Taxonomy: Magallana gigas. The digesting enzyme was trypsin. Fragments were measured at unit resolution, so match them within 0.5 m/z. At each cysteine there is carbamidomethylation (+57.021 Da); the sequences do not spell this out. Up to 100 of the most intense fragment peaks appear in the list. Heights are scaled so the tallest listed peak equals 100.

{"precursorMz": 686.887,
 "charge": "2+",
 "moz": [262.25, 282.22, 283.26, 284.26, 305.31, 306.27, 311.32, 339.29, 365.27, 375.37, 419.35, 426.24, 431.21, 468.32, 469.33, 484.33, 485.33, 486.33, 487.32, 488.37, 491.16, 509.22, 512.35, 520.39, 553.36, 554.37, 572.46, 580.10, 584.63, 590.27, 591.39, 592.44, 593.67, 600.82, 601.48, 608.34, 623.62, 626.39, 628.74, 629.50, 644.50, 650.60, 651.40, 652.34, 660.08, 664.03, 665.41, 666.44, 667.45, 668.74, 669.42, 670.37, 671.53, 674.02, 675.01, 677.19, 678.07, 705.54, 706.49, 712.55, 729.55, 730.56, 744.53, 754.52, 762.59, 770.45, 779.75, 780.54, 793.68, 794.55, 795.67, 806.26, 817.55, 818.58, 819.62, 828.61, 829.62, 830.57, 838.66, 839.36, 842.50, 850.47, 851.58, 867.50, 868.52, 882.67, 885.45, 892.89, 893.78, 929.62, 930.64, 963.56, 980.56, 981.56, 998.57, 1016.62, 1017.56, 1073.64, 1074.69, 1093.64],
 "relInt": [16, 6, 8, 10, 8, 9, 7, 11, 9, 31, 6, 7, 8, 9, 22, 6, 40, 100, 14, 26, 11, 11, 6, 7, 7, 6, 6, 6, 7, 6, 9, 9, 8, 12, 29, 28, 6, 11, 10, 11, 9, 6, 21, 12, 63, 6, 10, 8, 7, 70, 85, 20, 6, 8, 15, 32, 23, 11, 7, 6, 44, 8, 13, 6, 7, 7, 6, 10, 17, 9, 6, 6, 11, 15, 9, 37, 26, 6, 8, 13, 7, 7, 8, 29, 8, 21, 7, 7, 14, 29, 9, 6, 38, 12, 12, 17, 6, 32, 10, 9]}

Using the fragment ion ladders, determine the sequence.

The precursor m/z of 686.887 at charge 2+ translates to a neutral mass of 1371.759 Da.

The y ladder begins at 19.018 (water plus a proton) and is read from the C-terminus:
y2 262.25: +243.23 = a gap that could be D + K/Q, or E + N, or G + W, or R + S
y3 375.37: +113.12 = L/I
y4 488.37: +113.00 = L/I
y5 601.48: +113.11 = L/I
y6 729.55: +128.07 = K/Q
y7 828.61: +99.06 = V
y8 929.62: +101.01 = T
y9 1016.62: +87.00 = S
y10 1073.64: +57.02 = G
Remaining mass between the last y ion and MH+: 299.13 = a gap that could be L/I + W

Here is the b series, read from the N-terminus and starting from a proton (1.007):
b ion 644.50: +643.49 = a gap of unknown composition
b ion 885.45: +240.95 = a gap that could be K/Q + L/I
b ion 998.57: +113.12 = L/I
Step from the final b ion to the whole peptide (MH+ - H2O): 356.19 = a gap of unknown composition

These steps get as far as {299.13}GSTV(K/Q)LLL{243.23}, leaving the gaps open. Each L may be isoleucine.

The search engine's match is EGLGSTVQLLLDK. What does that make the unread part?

299.13 Da is EGL, whose residues add up to 299.148.
243.23 Da is DK, whose residues add up to 243.122.
Total: 1371.761 Da calculated, 1371.759 Da from the precursor.

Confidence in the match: 0.99
Matched peaks:
  262.25 y2 +DK
  375.37 y3 +L
  488.37 y4 +L
  601.48 y5 +L
  729.55 y6 +Q
  365.27 y6++
  828.61 y7 +V
  929.62 y8 +T
  1016.62 y9 +S
  1073.64 y10 +G
  644.50 b7
  885.45 b9 +QL
  998.57 b10 +L
  712.55 y6-NH3
  282.22 b3-H2O
  339.29 b4-H2O
  426.24 b5-H2O
  626.39 b7-H2O
  754.52 b8-H2O
  867.50 b9-H2O
  980.56 b10-H2O
  1093.64 b11-H2O
  730.56 y6 M+1
  930.64 y8 M+1
  1017.56 y9 M+1
  1074.69 y10 M+1